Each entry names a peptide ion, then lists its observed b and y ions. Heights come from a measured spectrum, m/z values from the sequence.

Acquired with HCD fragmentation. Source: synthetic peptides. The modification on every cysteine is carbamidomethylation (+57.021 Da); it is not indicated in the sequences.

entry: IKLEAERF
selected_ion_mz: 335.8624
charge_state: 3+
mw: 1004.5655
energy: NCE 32
mz: [166.086,242.186,322.187,446.748,451.230,522.267,651.310,764.394]
intensity: [0.39,0.15,0.35,0.07,0.43,0.70,1.00,0.92]
assignment: ["y1","b2","y2","y7²⁺","y3","y4","y5","y6"]

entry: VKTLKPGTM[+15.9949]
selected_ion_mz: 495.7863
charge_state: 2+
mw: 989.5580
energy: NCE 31
mz: [166.053,228.171,267.101,329.218,421.175,442.302,446.252,549.270,570.397,662.354,763.402,825.519]
intensity: [0.24,0.38,0.03,0.07,0.77,0.03,0.41,0.17,0.03,0.19,1.00,0.04]
assignment: ["y1","b2","y2","b3","y4","b4","y8²⁺","y5","b5","y6","y7","b8"]

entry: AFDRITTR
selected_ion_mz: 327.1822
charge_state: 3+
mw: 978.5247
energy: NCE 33
mz: [175.119,276.167,323.703,377.214,381.217,454.751,490.298]
intensity: [1.00,0.16,0.86,0.39,0.62,0.79,0.46]
assignment: ["y1","y2","y5²⁺","y3","y6²⁺","y7²⁺","y4"]

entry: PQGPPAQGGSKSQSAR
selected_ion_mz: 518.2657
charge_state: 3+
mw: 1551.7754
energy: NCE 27
mz: [226.119,283.140,548.279,587.302,635.829,664.339,728.369,877.449]
intensity: [0.21,0.04,0.07,0.07,0.18,1.00,0.14,0.04]
assignment: ["b2","b3","y5","y12²⁺","y13²⁺","y14²⁺","y15²⁺","y9"]

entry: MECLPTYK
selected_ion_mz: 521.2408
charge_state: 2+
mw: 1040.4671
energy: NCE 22
mz: [147.113,261.090,310.176,391.199,411.224,421.121,455.721,508.277,534.205,621.361,781.391,895.369,910.434]
intensity: [0.04,0.53,0.03,0.10,0.02,0.20,0.07,0.37,0.06,0.19,1.00,0.01,0.36]
assignment: ["y1","b2","y2","y6²⁺","y3","b3","y7²⁺","y4","b4","y5","y6","b7","y7"]

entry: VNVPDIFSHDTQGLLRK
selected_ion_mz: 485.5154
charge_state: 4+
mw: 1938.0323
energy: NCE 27
mz: [214.119,313.187,408.259,416.298,472.265,510.607,534.301,542.958,575.981,577.817,586.404,651.352,707.894,714.462,765.407,813.934,815.510,930.537]
intensity: [0.39,0.05,0.02,0.02,0.02,0.04,0.04,1.00,0.15,0.07,0.05,0.16,0.11,0.02,0.17,0.34,0.02,0.01]
assignment: ["b2","b3","y7²⁺","y3","y12³⁺","y13³⁺","y9²⁺","y14³⁺","y15³⁺","y10²⁺","y5","y11²⁺","y12²⁺","y6","y13²⁺","y14²⁺","y7","y8"]